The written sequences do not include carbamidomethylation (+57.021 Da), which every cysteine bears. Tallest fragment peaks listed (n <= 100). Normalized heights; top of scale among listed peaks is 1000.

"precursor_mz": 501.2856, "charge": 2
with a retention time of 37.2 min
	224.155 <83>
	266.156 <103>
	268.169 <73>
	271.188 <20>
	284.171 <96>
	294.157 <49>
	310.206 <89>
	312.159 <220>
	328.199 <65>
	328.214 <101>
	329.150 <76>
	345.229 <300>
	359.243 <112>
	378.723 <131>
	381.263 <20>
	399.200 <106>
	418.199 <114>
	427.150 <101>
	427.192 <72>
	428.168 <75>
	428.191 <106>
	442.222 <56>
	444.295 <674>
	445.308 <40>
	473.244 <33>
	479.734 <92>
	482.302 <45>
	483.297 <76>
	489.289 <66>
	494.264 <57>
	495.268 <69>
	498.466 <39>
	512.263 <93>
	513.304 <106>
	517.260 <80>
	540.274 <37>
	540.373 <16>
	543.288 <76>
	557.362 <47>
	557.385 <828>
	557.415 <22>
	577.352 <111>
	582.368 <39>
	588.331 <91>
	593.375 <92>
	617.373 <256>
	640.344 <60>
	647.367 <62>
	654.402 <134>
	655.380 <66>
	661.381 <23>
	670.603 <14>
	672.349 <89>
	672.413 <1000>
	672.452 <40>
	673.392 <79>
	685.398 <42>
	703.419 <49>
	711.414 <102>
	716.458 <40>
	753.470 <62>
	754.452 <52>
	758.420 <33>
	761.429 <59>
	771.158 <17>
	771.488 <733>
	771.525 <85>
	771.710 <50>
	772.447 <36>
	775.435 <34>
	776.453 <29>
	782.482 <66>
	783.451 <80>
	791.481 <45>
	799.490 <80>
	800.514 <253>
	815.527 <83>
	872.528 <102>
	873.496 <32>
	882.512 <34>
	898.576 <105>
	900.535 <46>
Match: ETVDLVGLR (confident)
Formula: C43H76N12O15
Calculated monoisotopic mass: 1000.5553 Da
Precursor error: +1.3 ppm
Matched intensity: 47%
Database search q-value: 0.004
Peak assignments: 312.159 b3-H2O, 328.199 y3-NH3, 345.229 y3, 427.192 b4-H2O, 444.295 y4, 540.274 b5-H2O, 557.385 y5, 654.402 y6-H2O, 655.380 y6-NH3, 672.413 y6, 753.470 y7-H2O, 754.452 y7-NH3, 771.488 y7, 872.528 y8

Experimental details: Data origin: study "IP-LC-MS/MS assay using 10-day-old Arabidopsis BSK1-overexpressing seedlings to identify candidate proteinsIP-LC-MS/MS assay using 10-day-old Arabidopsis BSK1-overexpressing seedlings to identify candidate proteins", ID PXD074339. Sample source (organism): Arabidopsis thaliana. Experimental condition: material: seedlings; time: 10 days; extract: anti-GFP immunoprecipitation. Digestion of the proteins employed trypsin. Instrument = timsTOF Pro; fragmentation = CID.